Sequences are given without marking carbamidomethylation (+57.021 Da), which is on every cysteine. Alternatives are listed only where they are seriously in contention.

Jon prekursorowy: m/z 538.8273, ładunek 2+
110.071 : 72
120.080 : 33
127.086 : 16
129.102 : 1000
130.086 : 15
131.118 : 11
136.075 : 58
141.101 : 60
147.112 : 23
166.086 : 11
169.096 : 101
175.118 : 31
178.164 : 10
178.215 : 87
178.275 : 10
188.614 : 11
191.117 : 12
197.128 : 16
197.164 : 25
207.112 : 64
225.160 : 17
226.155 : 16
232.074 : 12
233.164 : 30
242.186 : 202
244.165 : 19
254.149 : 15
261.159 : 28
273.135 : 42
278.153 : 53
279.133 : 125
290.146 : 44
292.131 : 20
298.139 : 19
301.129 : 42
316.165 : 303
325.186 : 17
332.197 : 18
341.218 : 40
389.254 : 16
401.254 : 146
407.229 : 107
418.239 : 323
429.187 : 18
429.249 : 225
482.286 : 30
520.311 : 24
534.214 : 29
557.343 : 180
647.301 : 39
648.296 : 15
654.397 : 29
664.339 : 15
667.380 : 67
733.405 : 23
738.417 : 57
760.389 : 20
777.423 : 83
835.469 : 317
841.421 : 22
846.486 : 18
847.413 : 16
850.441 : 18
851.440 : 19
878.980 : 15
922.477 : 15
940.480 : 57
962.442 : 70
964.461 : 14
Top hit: LKPAFIKPY
Estimated probability: 0.99
Mods: none
Chemical formula: C55H85N11O11
Intensity explained: 45%
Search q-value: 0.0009
Protein: Trifunctional enzyme subunit beta, mitochondrial (HADHB, P55084)
Observed mass: 1075.640 Da
Termini: one end was not made by the enzyme
Order not shown by the fragments: P8-Y9
What each peak is: 279.13: y2; 407.23: y3; 520.31: y4; 667.38: y5; 738.42: y6; 835.47: y7; 418.24: y7^2; 482.29: y8^2; 242.19: b2; 557.34: b5; 225.16: b2-NH3; 197.13: b4-NH3^2; 316.17: int PAF; 332.20: int AFI; 389.25: int FIK; 429.25: int PAFI; 654.40: int PAFIKP; 120.08: Imm-F; 136.08: Imm-Y

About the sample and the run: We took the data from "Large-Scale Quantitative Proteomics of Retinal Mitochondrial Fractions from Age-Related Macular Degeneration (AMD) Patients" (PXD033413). Taxonomy: Homo sapiens. Recorded for this sample: material: retinal pigment epithelium, organelle-enriched fraction; clinical group: no AMD (Minnesota Grading System stage 1). The protein sample was treated with trypsin for digestion. Which instrument? Orbitrap Fusion Lumos.